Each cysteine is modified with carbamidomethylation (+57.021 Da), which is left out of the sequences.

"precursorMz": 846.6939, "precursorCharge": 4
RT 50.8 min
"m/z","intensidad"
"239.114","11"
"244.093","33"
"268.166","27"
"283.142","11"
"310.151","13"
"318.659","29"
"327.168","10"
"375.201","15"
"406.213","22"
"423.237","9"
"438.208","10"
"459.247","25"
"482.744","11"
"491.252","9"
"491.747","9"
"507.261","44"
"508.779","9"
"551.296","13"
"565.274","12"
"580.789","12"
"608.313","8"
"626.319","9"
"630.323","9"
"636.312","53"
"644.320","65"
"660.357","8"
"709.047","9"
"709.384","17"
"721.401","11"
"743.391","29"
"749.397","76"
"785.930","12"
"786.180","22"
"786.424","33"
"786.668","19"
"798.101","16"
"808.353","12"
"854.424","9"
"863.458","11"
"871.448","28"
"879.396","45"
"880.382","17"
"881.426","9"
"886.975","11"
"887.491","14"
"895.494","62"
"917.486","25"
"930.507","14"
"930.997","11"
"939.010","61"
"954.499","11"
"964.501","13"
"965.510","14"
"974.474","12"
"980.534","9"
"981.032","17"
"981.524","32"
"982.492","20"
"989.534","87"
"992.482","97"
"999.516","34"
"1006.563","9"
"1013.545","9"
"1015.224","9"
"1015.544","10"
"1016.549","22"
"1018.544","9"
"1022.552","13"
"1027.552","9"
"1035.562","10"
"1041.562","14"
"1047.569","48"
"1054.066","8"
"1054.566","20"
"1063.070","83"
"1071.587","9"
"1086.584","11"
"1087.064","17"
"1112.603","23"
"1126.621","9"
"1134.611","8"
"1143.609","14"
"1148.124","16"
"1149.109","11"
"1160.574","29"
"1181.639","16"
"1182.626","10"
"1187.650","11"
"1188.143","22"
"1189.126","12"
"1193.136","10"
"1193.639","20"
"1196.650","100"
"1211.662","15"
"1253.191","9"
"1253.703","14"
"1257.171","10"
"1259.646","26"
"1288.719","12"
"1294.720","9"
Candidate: DGAPTGATHAIPAVFTSPIRPDIVQQVHTGMAK
Chance of being right: 99%
Lower-ranked matches: none found
Modifications: none; Elemental formula: C149H239N43O45S; Calculated monoisotopic mass: 3382.7456 Da; Bonds covered: 20 of 32; Order not shown by the fragments: D1-A3, G6-H9, P18-D22, G30-K33
Fragment assignments: internal TH at 239.114, b3 at 244.093, internal PAV at 268.166, internal ATH at 310.151, internal GAPT at 327.168, y4 at 406.213, internal THAI at 423.237, y9-H2O^2 at 491.252, y9-NH3^2 at 491.747, y5 at 507.261, internal PTGATH at 565.274, b13^2 at 580.789, b14^2 at 630.323, y6 at 644.320, y19^3 at 709.047, y19^3 13C at 709.384, y7 at 743.391, y30^4 at 785.930, y30^4 13C at 786.180, y30^4 13C2 at 786.424, y30^4 13C3 at 786.668, y22^3 at 798.101, b9 at 808.353, y8-NH3 at 854.424, y8 at 871.448, b10 at 879.396, y16-NH3^2 at 886.975, y16^2 at 895.494, y17-NH3^2 at 930.507, y17^2 at 939.010, b11-H2O at 974.474, y18-H2O^2 at 980.534, y18-H2O^2 13C at 981.032, y28^3 at 981.524, y9-NH3 at 982.492, y18^2 at 989.534, b11 at 992.482, y9 at 999.516, y29^3 at 1015.224, y30^3 at 1047.569, y19-H2O^2 at 1054.066, y19-NH3^2 at 1054.566, y19^2 at 1063.070, b22^2 at 1087.064, y20^2 at 1112.603, b23^2 at 1143.609, y21^2 at 1148.124, b13 at 1160.574, y22-H2O^2 at 1187.650, y22-NH3^2 at 1188.143, b24^2 at 1193.136, y11-H2O at 1193.639, y22^2 at 1196.650, y11 at 1211.662, y23^2 at 1253.191, y23^2 13C at 1253.703, b25^2 at 1257.171, b14 at 1259.646, y24^2 at 1288.719

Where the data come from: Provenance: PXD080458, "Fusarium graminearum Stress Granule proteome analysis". Species: Fusarium graminearum. Recorded for this sample: extract: stress granule-enriched fraction. Proteolysis was carried out with trypsin. The instrument used was Q Exactive.